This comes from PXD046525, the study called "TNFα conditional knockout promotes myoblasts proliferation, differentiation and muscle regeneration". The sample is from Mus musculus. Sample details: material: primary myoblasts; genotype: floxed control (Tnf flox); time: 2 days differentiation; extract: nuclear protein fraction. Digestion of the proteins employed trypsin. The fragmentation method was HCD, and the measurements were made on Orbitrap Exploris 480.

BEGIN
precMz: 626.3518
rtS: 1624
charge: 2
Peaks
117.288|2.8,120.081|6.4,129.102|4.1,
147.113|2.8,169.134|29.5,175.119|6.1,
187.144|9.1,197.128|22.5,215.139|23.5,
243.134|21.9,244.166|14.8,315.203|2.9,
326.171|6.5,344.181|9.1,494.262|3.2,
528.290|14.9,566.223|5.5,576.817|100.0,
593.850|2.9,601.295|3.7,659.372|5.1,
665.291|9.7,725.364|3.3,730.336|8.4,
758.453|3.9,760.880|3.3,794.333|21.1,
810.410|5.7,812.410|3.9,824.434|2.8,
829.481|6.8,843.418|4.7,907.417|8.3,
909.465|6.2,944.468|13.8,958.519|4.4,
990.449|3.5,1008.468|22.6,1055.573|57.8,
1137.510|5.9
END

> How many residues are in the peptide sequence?
13 residues.

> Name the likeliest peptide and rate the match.
1) VPPEAVSASVAPK | 99%

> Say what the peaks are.
y1-H2O 129.102; y1 147.113; a2 169.134; b2 197.128; y2 244.166; y3 315.203; b5 494.262; y11++ 528.290; y12++ 576.817; y7 659.372; y9 829.481; y10 958.519; y11 1055.573

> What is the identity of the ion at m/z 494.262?
The ion b5 accounts for m/z 494.262: the first 5 residues (VPPEA), charge 1+.